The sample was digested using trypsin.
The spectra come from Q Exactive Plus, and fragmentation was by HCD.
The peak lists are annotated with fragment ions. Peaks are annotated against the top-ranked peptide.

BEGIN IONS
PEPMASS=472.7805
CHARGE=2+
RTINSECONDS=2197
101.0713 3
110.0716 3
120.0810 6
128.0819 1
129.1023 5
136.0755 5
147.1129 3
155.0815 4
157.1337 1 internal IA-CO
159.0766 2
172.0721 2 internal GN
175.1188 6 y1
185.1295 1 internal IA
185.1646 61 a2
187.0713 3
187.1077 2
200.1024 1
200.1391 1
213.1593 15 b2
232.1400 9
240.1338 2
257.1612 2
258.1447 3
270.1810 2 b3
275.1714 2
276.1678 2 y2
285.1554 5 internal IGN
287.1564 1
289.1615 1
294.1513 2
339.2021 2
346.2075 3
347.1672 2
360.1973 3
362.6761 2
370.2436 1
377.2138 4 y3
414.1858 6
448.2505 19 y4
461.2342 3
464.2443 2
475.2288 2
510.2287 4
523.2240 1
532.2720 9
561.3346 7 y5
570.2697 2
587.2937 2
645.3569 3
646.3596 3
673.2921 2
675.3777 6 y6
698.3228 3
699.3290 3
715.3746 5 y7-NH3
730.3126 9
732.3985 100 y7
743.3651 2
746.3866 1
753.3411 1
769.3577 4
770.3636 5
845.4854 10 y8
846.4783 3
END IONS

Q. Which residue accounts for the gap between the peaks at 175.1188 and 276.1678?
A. The observed gap, 101.0490, agrees with the residue mass of threonine (T), 101.0477.

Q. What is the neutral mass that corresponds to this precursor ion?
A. 943.546 Da, calculated as (m/z − 1.00728) × 2.

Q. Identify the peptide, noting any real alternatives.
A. VIGNIATTR (almost certain, 99%)
Probably co-isolated: FVHGEQALADAQK (3+, m/z 471.91): y1 147.1129, y2 275.1714, y3 346.2075, y4 461.2342, y5 532.2720, b5 570.2697, y6 645.3569, b6 698.3228, b7 769.3577